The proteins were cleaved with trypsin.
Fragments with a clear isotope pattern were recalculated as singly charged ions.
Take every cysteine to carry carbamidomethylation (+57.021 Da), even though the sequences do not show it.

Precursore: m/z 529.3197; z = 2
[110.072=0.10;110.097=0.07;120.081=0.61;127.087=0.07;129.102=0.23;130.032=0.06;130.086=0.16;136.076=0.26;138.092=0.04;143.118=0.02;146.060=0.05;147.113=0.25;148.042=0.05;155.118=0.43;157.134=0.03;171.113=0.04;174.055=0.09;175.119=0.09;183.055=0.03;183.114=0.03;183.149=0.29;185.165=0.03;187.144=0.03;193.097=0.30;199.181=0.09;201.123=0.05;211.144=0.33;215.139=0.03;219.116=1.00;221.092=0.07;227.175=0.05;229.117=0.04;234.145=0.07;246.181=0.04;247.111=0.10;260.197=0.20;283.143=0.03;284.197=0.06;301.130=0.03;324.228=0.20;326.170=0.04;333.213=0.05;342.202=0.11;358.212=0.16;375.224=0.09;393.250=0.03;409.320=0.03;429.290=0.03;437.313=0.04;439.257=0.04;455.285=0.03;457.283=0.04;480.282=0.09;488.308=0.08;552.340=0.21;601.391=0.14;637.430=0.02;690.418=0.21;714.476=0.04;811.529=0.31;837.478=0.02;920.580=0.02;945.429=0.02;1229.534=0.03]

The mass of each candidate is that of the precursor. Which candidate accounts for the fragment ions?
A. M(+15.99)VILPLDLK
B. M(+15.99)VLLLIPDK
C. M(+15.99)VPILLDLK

Selected: C, M(+15.99)VPILLDLK. Matched b and y ions per candidate: 6 for A, 3 for B and 8 for C.

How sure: confident
Assignments: y1 147.113, y2 260.197, y3 375.224, y4 488.308, y5 601.391, y6 714.476, y7 811.529, b2 247.111, y1-H2O 129.102, y1-NH3 130.086, b2-CH4SO 183.114, b4-CH4SO 393.250, a2 219.116, int PIL 324.228, int LLD 342.202, int PILL 437.313, int ILLD 455.285, int PILLD 552.340